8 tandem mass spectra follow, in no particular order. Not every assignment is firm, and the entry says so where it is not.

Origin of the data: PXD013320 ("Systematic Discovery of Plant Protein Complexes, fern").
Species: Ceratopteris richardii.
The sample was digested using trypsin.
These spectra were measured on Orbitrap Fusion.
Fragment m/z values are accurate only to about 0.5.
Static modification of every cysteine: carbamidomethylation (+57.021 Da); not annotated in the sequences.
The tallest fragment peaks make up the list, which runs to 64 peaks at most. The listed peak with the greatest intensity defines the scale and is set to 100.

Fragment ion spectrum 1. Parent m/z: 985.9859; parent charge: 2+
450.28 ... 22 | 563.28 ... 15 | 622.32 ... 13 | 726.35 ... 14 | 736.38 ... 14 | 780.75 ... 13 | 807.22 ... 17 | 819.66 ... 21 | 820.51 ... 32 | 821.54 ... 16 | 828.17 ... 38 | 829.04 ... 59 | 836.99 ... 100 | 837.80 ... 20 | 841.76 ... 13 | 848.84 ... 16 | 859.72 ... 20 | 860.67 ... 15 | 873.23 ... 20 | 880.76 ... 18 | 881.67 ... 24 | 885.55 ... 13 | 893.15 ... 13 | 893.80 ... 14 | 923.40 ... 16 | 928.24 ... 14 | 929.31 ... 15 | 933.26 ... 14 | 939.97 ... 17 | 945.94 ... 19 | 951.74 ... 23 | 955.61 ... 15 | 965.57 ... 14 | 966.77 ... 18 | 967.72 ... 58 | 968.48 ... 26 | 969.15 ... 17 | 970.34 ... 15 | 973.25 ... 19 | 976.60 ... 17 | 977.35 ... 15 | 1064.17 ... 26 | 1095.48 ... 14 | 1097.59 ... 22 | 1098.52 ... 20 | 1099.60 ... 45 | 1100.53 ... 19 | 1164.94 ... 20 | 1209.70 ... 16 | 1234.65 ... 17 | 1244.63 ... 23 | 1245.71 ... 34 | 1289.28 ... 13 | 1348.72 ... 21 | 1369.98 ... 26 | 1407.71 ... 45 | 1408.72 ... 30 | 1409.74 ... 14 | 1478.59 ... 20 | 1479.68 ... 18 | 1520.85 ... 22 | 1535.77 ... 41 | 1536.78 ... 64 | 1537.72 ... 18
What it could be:
1. LALHGAYFDFVNGDFQR as its M+1 isotope | 0.99
Modifications: none | Calculated mass: 1968.9482 Da | Protein: Carbonic anhydrase (KP509_03G062800, A0A8T2V8A4)
Peak labels:
836.99 y14²⁺
1407.71 y11
1535.77 y13
828.17 y14-H2O²⁺
1408.72 y11 M+1
1244.63 y10
450.28 y3
1097.59 y9
1520.85 b14
1348.72 b12
1478.59 y12
1479.68 y12 M+1
976.60 precursor-H2O²⁺
1234.65 b11
563.28 b6
736.38 y6
726.35 b7
622.32 y5

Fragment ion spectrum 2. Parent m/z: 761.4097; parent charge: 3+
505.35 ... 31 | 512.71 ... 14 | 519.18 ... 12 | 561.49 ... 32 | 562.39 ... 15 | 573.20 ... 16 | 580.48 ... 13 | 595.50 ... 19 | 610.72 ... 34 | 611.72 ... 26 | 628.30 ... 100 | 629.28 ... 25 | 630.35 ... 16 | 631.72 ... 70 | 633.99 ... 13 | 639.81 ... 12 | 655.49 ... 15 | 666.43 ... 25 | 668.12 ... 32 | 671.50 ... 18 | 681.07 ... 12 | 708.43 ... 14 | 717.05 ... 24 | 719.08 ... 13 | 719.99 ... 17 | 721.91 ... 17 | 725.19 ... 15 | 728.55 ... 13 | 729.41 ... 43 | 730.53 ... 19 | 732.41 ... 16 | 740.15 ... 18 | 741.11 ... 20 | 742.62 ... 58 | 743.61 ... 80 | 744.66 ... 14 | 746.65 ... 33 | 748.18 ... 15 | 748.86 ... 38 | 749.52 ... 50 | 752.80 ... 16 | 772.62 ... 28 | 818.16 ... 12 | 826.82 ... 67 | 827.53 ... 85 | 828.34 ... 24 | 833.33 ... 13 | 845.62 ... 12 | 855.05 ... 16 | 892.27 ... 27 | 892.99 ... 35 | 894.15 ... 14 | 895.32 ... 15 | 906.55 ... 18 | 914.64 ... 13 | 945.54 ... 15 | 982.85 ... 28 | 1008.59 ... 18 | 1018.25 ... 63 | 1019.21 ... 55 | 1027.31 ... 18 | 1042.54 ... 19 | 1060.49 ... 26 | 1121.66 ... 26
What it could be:
1. NIAQQLQVLIVDTDTPPEGTK as its M+2 isotope | 0.99
Modifications: none | Calculated mass: 2279.2009 Da | Protein: 4-coumarate--CoA ligase (KP509_33G041000, A0A8T2QPB9)
Peak labels:
628.30 y6
826.82 b15²⁺
729.41 y7
610.72 b11²⁺
561.49 b10²⁺
1121.66 b10
1060.49 y10
629.28 y6 M+1
730.53 y7 M+1
1008.59 b9
1027.31 y19²⁺
945.54 y9
580.48 y11²⁺
719.08 b13²⁺

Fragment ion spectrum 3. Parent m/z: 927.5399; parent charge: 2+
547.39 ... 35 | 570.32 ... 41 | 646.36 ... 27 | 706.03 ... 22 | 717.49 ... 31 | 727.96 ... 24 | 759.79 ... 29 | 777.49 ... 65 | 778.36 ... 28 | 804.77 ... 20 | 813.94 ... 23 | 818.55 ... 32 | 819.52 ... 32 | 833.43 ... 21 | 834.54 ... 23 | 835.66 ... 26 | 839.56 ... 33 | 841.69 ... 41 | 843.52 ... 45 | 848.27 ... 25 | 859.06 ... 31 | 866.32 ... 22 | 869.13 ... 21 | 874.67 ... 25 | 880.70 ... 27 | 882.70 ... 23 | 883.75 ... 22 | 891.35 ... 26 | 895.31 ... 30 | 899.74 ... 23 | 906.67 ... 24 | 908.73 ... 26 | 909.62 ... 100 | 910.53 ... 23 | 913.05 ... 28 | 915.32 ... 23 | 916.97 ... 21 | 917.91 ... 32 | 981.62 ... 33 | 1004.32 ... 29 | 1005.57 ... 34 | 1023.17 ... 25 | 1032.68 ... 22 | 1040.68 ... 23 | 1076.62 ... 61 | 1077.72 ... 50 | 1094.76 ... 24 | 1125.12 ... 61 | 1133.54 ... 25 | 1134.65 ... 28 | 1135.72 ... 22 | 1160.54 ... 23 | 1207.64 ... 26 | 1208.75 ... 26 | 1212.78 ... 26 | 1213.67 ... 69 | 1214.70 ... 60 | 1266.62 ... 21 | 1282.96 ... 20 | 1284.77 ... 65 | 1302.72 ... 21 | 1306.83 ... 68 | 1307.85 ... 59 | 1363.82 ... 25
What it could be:
1. GIEVGLAHGFLLVGPFVK as its M+1 isotope | 0.99
Modifications: none | Calculated mass: 1852.0611 Da
Peak labels:
1213.67 y11
1306.83 b13
777.49 b8
1284.77 y12
1076.62 y10
1214.70 y11 M+1
1307.85 b13 M+1
1077.72 y10 M+1
547.39 y5
981.62 b10
917.91 precursor-H2O²⁺
778.36 b8 M+1
646.36 y6
1207.64 b12
1363.82 b14
1094.76 b11
727.96 y14²⁺
834.54 b9

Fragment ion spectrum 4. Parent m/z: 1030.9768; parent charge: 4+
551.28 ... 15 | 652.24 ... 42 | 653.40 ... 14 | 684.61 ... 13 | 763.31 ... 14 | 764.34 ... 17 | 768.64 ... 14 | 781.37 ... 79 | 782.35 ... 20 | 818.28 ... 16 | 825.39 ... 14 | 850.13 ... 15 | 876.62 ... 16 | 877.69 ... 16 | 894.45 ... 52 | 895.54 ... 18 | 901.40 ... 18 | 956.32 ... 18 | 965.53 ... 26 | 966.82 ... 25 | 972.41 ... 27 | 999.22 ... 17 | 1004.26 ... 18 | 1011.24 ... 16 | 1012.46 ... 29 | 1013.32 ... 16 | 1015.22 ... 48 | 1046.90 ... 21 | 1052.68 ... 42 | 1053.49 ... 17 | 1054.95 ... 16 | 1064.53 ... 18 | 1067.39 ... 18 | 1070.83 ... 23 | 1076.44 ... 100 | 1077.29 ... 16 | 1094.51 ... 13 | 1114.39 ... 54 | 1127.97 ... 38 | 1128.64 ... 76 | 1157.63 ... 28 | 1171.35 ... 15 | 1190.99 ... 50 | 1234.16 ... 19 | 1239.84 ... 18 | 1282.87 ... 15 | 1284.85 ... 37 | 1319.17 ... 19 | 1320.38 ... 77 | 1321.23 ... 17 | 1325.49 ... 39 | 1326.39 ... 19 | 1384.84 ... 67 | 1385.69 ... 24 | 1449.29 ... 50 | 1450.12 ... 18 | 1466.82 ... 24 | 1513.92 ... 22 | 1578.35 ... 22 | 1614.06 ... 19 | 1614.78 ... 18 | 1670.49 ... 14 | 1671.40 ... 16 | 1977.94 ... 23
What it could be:
1. EAVDLEKPDAVEAVSVEESEKPDTAEEEEALETM(+15.99)EQK as its M+1 isotope | 0.99
Modifications: oxidation on M34 | Calculated mass: 4118.8737 Da | Protein: Ribulose bisphosphate carboxylase/oxygenase activase, chloroplastic (KP509_28G001900, A0A8T2RAE8)
Peak labels:
1076.44 b30³⁺
781.37 y6
1320.38 b25²⁺
1384.84 b26²⁺
894.45 y7
1449.29 b27²⁺
1190.99 b33³⁺
1052.68 b29³⁺
652.24 y5
1325.49 b36³⁺
1127.97 b21²⁺
1284.85 b24²⁺
965.53 y8
966.82 b27³⁺
1466.82 b14
1513.92 b28²⁺
1578.35 b29²⁺
782.35 y6 M+1
1234.16 b23²⁺
1614.06 b30²⁺
1239.84 b34³⁺
956.32 b18²⁺
895.54 y7 M+1
764.34 y6-NH3
551.28 y4
1282.87 b35³⁺
1670.49 b31²⁺
653.40 y5 M+1
763.31 y6-H2O
684.61 b13²⁺
1094.51 y9

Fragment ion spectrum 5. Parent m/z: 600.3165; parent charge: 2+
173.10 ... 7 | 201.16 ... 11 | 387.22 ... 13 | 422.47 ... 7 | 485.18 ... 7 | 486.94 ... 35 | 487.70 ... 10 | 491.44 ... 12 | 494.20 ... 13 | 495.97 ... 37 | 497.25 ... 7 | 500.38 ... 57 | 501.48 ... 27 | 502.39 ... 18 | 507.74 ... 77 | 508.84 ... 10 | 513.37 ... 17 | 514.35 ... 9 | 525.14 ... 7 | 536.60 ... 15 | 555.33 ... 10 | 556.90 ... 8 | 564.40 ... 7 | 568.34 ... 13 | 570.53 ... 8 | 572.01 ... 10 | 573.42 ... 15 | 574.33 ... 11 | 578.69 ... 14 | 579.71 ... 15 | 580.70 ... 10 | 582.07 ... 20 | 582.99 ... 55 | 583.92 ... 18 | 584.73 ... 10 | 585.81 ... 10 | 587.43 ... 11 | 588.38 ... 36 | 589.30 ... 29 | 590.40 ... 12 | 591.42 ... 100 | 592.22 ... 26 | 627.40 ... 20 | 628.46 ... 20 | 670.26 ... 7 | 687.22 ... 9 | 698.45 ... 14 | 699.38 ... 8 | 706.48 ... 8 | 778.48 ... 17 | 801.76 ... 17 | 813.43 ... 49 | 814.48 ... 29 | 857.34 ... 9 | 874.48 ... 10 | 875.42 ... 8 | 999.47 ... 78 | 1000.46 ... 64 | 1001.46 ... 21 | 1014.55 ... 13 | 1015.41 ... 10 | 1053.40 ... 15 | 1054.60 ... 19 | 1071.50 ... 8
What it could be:
1. SIGEN(+0.98)ANPVAVK | 0.95
Modifications: deamidation on N5 | Calculated mass: 1198.6194 Da | Protein: Photosystem I reaction center subunit II, chloroplastic (KP509_38G011300, A0A8T2Q1M8)
Peak labels:
591.42 precursor-H2O²⁺
999.47 y10
1000.46 y10 M+1
500.38 y10²⁺
813.43 y8
814.48 y8 M+1
627.40 y6
513.37 y5
1053.40 b11
698.45 y7
387.22 b4
201.16 b2
555.33 b6-H2O
687.22 b7
699.38 y7 M+1
556.90 y11²⁺
670.26 b7-NH3
485.18 b5-NH3
173.10 a2

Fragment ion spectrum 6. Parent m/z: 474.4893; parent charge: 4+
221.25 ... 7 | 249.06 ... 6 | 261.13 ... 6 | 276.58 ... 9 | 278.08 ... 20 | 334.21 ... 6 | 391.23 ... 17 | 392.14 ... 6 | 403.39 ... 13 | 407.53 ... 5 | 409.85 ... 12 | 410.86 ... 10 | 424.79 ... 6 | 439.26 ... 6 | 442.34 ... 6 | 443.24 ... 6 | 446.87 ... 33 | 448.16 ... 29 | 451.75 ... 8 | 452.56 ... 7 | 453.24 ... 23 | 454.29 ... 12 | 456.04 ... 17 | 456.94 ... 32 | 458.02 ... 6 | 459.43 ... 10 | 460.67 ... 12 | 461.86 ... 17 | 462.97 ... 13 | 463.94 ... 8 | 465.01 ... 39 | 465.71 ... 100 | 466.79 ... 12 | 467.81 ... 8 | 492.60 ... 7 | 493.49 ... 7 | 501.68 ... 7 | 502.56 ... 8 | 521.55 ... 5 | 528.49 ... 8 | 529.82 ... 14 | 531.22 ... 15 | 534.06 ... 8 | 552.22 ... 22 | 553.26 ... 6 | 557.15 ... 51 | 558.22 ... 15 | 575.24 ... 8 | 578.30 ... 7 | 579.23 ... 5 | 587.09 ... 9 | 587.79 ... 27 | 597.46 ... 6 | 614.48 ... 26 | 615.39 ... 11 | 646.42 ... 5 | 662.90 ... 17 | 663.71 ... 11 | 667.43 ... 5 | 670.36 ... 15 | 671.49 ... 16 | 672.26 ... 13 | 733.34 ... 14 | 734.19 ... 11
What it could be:
1. HLSDVDDGYSPTLPHLK as its M+1 isotope | 0.70
Peak labels:
557.15 y10²⁺
446.87 y8²⁺
614.48 y11²⁺
453.24 b4
552.22 b5
403.39 y7²⁺
528.49 y9²⁺
501.68 b9²⁺
553.26 b5 M+1
667.43 b6

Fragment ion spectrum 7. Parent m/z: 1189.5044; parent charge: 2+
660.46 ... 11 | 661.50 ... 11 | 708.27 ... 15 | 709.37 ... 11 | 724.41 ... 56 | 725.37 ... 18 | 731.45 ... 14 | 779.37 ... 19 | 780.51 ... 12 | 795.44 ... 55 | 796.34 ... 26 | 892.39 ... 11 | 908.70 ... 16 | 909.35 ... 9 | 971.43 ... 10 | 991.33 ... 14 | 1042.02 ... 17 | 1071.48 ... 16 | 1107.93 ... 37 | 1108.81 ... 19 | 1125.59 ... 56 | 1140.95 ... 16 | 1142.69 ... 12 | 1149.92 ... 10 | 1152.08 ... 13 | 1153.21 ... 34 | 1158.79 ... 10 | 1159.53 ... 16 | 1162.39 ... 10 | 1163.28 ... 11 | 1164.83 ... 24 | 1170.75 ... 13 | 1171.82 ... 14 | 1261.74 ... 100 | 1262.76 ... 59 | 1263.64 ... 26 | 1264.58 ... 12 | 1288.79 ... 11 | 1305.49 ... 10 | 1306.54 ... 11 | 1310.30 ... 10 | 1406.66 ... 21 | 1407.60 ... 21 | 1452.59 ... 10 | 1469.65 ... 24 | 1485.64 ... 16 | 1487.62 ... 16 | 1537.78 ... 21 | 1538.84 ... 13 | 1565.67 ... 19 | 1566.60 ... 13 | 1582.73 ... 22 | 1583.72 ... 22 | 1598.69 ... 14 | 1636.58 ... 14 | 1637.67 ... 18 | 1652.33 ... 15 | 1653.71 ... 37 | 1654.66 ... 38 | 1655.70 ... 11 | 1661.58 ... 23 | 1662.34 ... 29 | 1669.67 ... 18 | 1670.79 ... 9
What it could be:
1. FFGMDNQMGDYYIAPAFM(+15.99)DK as its M+1 isotope | 0.90
Modifications: oxidation on M18 | Calculated mass: 2375.9901 Da | Protein: Ribulose bisphosphate carboxylase/oxygenase activase, chloroplastic (KP509_28G002100, A0A8T2RAF7)
Peak labels:
724.41 y6
795.44 y7
1654.66 b14 M+1
1653.71 b14
796.34 y7 M+1
1469.65 b12
1582.73 b13
1583.72 b13 M+1
1406.66 y12
1537.78 y13
1407.60 y12 M+1
1565.67 b13-NH3
725.37 y6 M+1
1042.02 y18²⁺
1071.48 y9
1566.60 b13-NH3 M+1
1538.84 y13 M+1
1306.54 b11
971.43 b8
1452.59 b12-NH3

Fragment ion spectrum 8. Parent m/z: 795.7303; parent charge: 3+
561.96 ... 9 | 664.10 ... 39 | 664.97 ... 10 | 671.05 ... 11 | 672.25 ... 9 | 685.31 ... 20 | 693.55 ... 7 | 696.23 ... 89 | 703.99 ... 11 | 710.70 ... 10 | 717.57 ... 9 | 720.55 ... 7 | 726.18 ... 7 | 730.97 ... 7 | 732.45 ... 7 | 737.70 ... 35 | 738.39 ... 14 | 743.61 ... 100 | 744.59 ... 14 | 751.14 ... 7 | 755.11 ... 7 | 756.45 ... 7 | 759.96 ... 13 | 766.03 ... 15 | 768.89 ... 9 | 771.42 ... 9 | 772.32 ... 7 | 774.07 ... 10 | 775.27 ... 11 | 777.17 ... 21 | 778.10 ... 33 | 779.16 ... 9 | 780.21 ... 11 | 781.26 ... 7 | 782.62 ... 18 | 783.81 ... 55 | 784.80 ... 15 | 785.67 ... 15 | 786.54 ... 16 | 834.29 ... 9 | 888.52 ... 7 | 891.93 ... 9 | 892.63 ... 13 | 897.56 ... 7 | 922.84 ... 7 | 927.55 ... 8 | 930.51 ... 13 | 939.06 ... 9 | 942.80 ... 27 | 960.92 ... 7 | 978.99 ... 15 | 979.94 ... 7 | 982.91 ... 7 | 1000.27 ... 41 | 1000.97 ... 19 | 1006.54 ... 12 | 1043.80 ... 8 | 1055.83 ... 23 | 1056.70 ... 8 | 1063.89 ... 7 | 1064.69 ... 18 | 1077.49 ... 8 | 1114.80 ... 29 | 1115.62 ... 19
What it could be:
1. GVTQDTDLTTDDLKELVETYK as its M+1 isotope | 0.80
Peak labels:
743.61 y19³⁺ or b14-H2O²⁺
1000.27 y17²⁺
778.10 y13²⁺
1114.80 y19²⁺
942.80 y16²⁺
891.93 y15²⁺
561.96 y9²⁺